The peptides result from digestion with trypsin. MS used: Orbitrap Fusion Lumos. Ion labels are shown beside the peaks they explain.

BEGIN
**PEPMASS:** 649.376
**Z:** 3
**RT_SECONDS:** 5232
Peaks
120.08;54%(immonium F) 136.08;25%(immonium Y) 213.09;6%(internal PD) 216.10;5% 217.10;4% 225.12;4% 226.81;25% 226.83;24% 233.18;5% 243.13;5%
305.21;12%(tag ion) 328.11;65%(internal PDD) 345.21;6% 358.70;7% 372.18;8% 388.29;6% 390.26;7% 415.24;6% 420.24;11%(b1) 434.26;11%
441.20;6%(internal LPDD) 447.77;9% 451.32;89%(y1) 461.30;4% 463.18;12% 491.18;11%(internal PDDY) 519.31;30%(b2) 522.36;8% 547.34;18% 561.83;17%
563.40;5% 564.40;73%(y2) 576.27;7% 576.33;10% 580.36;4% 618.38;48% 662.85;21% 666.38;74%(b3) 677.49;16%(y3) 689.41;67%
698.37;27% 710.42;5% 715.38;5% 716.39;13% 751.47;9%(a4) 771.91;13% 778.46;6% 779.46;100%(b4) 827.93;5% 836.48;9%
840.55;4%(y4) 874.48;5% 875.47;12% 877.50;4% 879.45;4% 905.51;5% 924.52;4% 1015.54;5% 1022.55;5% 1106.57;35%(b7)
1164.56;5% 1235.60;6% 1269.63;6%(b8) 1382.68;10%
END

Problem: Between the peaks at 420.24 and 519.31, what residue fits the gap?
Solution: Gap of 99.07 observed, consistent with residue mass 99.07 for valine (V).

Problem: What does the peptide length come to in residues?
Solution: A total of 11 residues.

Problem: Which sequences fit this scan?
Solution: [+304.2071]-DVFLPDDYLIK[+304.2071]
How sure: 99%
Other candidates: none close
Probably co-isolated: [+304.2071]-DGVIADFFVTEK[+304.2071], charge 3, m/z 650.37; its peaks: b3 576.33, y2 580.36, b4 689.41, b6 875.47, b7 1022.55